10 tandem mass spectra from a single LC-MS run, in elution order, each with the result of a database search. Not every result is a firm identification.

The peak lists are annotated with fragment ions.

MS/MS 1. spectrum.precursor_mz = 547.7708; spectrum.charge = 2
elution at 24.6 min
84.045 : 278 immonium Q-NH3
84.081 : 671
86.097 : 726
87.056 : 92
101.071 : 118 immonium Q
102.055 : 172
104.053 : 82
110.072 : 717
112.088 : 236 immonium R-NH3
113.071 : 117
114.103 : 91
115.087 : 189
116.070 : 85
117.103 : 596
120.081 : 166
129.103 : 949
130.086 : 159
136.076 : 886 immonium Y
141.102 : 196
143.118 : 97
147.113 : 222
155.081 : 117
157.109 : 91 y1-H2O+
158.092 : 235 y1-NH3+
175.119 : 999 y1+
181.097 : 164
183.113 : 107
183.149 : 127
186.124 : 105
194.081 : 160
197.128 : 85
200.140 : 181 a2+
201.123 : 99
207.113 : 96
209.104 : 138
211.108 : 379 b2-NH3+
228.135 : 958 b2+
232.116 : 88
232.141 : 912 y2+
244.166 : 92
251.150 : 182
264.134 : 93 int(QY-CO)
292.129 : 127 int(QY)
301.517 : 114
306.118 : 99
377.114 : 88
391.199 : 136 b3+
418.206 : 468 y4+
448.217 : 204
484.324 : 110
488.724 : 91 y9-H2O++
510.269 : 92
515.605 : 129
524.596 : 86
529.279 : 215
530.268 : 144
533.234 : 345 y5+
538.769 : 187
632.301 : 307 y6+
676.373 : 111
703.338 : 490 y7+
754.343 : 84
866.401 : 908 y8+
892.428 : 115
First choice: VQYAVDADGR with an M+1 precursor (99%)
Calculated mass: 1092.5200 Da
Backbone bonds with an ion: 7 of 9
Order not shown by the fragments: V1-Q2, A7-D8

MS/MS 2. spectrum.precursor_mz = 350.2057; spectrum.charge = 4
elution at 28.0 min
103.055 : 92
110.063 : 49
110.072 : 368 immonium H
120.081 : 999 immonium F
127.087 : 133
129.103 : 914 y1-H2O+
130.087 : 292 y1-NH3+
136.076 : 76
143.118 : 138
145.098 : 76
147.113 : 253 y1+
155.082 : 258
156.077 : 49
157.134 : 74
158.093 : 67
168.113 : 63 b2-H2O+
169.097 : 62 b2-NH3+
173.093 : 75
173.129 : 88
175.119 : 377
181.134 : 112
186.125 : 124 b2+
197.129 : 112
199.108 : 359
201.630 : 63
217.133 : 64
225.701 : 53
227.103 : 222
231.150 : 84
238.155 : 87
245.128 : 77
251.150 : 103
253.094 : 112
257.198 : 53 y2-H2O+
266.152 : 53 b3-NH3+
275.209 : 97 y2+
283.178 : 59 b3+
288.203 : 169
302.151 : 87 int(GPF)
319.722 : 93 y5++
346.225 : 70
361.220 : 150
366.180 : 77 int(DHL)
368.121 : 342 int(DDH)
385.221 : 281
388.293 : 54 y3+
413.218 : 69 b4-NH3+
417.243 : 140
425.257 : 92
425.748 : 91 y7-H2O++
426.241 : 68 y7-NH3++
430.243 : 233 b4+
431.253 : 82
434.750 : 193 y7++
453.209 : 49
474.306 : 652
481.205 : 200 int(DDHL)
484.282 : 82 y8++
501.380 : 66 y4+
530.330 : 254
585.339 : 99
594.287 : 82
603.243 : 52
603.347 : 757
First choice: KGPFVDDHLIKK with an M+1 precursor (99%)
Calculated mass: 1395.7874 Da
Backbone bonds with an ion: 9 of 11
Species: Streptomyces peucetius
Order not shown by the fragments: K1-G2

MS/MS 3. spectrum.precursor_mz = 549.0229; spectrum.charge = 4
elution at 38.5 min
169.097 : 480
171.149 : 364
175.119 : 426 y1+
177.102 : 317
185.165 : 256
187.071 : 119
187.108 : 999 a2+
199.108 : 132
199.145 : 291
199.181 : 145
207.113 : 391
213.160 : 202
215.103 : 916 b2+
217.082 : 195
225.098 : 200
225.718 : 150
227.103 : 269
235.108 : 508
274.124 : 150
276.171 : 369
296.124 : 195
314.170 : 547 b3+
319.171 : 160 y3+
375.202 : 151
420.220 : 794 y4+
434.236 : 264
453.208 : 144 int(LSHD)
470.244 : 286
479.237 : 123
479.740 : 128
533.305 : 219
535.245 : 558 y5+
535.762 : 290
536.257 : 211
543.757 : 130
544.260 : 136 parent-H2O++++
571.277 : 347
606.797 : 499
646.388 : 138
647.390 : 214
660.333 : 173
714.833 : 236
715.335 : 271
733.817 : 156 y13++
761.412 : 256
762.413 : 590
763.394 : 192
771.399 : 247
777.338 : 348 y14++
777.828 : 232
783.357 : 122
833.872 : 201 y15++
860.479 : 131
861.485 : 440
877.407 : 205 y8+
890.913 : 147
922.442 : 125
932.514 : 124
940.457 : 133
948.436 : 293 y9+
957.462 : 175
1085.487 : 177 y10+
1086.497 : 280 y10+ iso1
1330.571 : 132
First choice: VDVVLLSHDEHADNLDTSGR with an M+1 precursor (99%)
Calculated mass: 2191.0505 Da
Backbone bonds with an ion: 12 of 19
Order not shown by the fragments: V1-D2, V4-L5, H8-E10, D13-L15, S18-G19

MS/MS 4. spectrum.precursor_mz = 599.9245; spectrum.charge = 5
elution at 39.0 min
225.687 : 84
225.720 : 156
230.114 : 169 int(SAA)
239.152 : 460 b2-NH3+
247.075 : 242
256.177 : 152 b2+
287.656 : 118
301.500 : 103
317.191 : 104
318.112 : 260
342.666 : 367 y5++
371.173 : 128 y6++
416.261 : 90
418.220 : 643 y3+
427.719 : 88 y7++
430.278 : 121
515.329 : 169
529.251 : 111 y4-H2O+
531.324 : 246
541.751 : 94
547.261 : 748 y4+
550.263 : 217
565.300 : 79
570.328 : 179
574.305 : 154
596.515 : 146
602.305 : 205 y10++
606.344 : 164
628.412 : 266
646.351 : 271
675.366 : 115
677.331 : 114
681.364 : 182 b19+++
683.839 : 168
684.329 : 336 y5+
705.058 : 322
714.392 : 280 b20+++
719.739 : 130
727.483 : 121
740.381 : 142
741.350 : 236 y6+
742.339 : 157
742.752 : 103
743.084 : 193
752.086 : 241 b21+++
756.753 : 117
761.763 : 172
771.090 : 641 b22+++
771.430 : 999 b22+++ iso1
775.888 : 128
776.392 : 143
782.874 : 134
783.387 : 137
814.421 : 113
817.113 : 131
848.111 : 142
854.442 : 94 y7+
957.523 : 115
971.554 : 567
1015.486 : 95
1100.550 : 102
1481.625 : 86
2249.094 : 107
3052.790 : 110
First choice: VRPTTSAAFVRPAPRPSYSVLGHEGWR with an M+1 precursor (90%)
Calculated mass: 2993.5736 Da
Backbone bonds with an ion: 8 of 26
Species: Streptomyces peucetius
Order not shown by the fragments: V1-R2, P3-S17, Y18-S19, G25-R27

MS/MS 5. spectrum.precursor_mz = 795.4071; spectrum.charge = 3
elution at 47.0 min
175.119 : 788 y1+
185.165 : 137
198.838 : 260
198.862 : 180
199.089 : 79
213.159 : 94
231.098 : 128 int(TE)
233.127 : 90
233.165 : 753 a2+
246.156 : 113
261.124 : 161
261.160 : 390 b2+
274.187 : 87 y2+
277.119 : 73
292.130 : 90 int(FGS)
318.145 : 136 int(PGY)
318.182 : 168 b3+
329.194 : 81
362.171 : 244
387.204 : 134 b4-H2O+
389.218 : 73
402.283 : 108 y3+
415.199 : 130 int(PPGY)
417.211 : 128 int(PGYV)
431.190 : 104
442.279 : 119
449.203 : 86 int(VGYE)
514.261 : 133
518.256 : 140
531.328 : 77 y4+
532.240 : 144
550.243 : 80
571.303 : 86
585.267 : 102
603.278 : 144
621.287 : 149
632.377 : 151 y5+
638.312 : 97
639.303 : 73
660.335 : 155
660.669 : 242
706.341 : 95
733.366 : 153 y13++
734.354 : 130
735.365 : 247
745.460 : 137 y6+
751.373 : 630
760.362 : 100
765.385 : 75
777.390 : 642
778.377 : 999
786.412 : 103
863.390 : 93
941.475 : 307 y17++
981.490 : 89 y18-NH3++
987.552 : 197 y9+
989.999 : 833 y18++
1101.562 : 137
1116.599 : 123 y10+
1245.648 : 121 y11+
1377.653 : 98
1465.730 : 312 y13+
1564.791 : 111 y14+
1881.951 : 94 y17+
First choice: LFGSPPGYVGYEEGGQLTEKVR with an M+1 precursor (99%)
Calculated mass: 2382.1856 Da
Backbone bonds with an ion: 15 of 21
Species: Streptomyces peucetius
Order not shown by the fragments: L1-F2, P6-Y8, G10-Y11, G14-Q16

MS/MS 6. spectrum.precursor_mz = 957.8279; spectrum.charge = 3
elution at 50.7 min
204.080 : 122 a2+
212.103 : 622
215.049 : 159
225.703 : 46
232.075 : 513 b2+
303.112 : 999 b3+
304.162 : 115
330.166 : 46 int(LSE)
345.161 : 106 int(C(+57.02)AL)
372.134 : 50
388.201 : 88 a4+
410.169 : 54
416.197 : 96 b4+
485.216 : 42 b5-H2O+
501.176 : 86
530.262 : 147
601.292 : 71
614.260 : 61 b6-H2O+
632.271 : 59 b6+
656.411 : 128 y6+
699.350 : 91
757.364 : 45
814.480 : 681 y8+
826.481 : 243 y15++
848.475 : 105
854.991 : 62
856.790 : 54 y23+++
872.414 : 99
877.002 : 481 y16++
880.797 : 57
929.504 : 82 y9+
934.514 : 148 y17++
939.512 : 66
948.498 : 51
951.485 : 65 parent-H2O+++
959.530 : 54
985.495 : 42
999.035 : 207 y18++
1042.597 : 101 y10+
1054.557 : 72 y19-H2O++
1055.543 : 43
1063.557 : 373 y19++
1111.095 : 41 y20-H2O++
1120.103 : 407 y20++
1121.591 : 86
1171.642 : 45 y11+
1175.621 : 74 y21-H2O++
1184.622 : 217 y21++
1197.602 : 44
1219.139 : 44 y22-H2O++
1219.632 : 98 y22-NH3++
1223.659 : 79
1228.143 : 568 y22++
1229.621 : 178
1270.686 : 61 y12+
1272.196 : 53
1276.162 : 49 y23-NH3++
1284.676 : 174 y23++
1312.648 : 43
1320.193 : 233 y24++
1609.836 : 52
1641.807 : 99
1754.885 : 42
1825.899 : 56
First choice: AC(+57.02)ALSELEEDTPKRVELDGTPVSVVR with an M+1 precursor (99%)
Calculated mass: 2869.4491 Da
Backbone bonds with an ion: 16 of 25
Species: Streptomyces peucetius
Order not shown by the fragments: A1-C2, P12-R14, G19-T20, P21-R26

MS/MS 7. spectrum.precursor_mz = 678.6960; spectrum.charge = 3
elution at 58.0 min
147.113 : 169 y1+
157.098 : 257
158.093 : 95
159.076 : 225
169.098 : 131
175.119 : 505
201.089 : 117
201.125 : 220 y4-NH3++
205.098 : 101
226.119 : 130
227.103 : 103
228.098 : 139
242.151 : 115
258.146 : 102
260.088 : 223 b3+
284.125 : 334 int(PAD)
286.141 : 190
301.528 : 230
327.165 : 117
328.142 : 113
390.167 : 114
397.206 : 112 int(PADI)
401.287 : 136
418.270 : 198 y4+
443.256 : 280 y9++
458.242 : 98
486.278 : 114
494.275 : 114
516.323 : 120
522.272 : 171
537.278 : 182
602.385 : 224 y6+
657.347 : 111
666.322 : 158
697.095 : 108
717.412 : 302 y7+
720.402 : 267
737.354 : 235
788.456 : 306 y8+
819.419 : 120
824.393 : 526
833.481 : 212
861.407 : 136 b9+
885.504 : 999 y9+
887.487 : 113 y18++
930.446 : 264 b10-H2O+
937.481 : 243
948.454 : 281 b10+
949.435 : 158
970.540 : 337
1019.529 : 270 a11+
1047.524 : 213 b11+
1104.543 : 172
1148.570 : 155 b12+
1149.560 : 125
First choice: SGDAGRLFGSVTPADIASAIK with an M+1 precursor (99%)
Calculated mass: 2032.0589 Da
Backbone bonds with an ion: 10 of 20
Species: Streptomyces peucetius
Order not shown by the fragments: S1-D3, A4-G9, I16-A17, S18-I20

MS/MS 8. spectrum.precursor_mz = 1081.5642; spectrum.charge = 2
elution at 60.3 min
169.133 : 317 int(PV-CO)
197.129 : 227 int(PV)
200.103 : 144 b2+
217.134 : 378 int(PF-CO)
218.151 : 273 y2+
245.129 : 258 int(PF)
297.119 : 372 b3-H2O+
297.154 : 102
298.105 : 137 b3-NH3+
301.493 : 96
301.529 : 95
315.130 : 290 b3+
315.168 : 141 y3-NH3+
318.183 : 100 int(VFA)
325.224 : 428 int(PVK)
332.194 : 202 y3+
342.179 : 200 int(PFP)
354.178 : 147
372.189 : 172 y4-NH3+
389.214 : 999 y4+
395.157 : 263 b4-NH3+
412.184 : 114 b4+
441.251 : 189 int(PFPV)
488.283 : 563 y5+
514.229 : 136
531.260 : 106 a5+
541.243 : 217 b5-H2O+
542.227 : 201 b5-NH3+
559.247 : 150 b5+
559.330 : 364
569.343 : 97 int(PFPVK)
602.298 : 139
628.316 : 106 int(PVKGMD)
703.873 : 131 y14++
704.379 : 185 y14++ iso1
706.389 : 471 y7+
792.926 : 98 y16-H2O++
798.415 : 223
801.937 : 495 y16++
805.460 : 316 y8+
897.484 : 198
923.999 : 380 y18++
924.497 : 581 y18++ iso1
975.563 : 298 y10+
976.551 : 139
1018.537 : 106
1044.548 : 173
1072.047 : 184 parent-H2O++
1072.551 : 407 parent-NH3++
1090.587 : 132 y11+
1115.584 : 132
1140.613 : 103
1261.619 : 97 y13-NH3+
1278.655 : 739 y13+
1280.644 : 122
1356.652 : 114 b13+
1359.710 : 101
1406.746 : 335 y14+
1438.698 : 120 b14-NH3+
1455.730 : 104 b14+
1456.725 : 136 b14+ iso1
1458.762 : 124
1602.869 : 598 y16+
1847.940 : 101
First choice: QADPFPVKGMDAVVFAVGNAK with an M+1 precursor (99%)
Calculated mass: 2160.1038 Da
Backbone bonds with an ion: 14 of 20
Species: Streptomyces peucetius
Order not shown by the fragments: Q1-A2, P6-V7, G9-M10, A12-V13, F15-A16, A20-K21

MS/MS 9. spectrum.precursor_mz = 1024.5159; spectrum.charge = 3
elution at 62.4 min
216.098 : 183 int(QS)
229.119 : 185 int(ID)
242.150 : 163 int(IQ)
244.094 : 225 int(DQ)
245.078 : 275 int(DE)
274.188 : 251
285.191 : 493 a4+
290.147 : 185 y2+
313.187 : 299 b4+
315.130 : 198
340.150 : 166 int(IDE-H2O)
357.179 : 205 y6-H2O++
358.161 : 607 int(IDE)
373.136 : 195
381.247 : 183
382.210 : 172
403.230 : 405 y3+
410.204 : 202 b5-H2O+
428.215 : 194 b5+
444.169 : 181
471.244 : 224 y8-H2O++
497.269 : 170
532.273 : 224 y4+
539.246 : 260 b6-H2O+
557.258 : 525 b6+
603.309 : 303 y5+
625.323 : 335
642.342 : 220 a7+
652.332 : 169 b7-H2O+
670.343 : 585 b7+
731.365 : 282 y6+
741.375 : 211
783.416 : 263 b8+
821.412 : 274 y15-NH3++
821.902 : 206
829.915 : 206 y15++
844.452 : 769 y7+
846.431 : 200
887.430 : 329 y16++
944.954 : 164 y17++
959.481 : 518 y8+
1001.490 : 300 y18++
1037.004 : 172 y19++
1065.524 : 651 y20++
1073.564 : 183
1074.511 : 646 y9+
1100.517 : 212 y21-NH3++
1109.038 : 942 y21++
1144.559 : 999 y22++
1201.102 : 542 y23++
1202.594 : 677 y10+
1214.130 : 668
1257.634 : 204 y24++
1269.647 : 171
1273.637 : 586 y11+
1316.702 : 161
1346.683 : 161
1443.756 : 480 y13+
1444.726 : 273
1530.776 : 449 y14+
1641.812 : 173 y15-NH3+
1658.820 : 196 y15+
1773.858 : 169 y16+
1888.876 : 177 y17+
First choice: AGAIDELLASGALDDQSGLAKDDIQAELDR with an M+1 precursor (98%)
Calculated mass: 3069.5102 Da
Backbone bonds with an ion: 24 of 29
Species: Streptomyces peucetius
Order not shown by the fragments: A1-I4, G18-L19, D29-R30

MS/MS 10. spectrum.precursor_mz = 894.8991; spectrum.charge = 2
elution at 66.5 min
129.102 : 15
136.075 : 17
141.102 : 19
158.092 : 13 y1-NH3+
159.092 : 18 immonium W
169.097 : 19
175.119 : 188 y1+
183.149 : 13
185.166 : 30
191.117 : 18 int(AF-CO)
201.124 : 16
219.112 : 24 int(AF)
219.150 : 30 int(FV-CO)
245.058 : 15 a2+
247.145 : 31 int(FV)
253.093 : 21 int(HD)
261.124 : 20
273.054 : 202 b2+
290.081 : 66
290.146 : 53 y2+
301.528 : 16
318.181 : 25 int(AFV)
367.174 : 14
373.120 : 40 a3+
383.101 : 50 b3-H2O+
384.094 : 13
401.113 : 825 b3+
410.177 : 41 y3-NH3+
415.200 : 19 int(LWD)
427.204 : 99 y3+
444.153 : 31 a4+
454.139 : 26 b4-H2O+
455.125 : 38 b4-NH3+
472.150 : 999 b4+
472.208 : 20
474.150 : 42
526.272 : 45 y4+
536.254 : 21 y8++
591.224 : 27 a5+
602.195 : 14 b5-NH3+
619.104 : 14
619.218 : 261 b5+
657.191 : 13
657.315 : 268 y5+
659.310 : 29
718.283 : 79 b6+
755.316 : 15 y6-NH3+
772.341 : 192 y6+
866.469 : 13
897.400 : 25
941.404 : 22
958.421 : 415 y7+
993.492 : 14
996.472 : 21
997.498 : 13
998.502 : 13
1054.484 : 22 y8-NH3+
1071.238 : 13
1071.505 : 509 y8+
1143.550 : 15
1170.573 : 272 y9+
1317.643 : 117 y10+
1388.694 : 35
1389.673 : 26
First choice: C(+39.99)EQAFVLWDMVHDR (75%) or another sequence or form (25%)

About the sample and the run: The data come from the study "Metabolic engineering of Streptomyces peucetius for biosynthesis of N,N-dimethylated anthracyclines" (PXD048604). The origin of the sample is Streptomyces peucetius subsp. caesius. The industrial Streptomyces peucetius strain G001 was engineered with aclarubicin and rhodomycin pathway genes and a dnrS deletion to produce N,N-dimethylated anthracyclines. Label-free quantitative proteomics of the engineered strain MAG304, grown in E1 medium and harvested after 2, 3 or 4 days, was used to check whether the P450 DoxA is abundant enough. The protease used was trypsin. Fragment spectra were generated by HCD and measured on Q Exactive HF.